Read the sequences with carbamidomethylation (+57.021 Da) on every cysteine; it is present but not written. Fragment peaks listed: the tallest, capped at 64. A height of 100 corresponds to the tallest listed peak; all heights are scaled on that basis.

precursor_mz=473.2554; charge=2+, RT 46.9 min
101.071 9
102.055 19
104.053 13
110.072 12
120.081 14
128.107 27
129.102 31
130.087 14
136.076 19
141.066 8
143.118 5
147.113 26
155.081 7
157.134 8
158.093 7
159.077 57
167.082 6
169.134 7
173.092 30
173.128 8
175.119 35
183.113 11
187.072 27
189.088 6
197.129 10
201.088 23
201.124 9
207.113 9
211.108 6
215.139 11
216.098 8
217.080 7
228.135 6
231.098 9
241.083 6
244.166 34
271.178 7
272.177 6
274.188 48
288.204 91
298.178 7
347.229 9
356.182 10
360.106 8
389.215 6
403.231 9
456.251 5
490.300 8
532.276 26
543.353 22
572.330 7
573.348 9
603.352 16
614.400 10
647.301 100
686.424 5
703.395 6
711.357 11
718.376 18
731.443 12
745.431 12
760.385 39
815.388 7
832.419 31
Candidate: INDTIDVR (0.99)
Mods: none
Chemical formula: C39H68N12O15
Intensity explained: 17%
Bond coverage: 6 of 7
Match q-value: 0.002
Precursor neutral mass: 944.496 Da
Peak assignments:
158.093	y1-NH3+
175.119	y1+
211.108	b2-NH3+
228.135	b2+
274.188	y2+
389.215	y3+
603.352	y5+
718.376	y6+
815.388	y7-NH3+
832.419	y7+

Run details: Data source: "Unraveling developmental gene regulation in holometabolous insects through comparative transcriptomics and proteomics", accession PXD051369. Taxon: Bombyx mori. Sample conditions: material: whole animal; time: pupa, day 3 post-pupation; stage: pupa. Digest: trypsin. Peptides were fragmented with HCD and the spectra were recorded on Orbitrap Exploris 480.